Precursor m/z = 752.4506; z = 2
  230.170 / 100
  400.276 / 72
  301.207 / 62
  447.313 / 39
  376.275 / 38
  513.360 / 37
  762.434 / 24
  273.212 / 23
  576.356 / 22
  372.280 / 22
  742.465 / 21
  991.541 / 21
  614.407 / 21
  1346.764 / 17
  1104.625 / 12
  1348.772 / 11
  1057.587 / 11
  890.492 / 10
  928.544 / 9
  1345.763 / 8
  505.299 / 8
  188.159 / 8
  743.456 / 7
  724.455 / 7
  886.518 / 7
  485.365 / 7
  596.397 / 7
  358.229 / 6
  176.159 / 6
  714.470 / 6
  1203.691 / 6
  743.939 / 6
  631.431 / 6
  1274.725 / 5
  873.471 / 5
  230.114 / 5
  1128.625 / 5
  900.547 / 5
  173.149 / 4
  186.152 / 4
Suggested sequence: [+229.1629]-AVITQWEAK[+229.1629] - 0.99
Precursor error: +0.3 ppm | Bond coverage: 8 of 8 | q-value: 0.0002 | Protein: G kinase-anchoring protein 1 (Gkap1, Q9JMB0) | Residues: 274-282 | Taxon: Mus musculus | Order not fixed by the main ion series: none
Interpreted peaks: 230.170 cleaved tag | 400.276 b2 | 301.207 b1 | 447.313 y2 | 376.275 y1 | 513.360 b3 | 762.434 y4 | 273.212 a1 | 576.356 y3 | 372.280 a2 | 742.465 b5 | 991.541 y6 | 614.407 b4 | 1104.625 y7 | 1057.587 b7 | 890.492 y5 | 928.544 b6 | 724.455 b5-H2O | 485.365 a3 | 596.397 b4-H2O | 714.470 a5 | 1203.691 y8 | 743.939 parent-NH3++ | 873.471 y5-NH3 | 230.114 internal TQ | 1128.625 b8 | 900.547 a6

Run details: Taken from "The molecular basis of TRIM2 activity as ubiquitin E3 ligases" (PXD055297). Organisms in this study: Homo sapiens and Mus musculus. Sample details: method: TMT isobaric labelling, high pH reversed-phase fractionation, nanoLC-MS/MS DDA; fraction: fraction 3. enzyme=trypsin. Frag. method: HCD.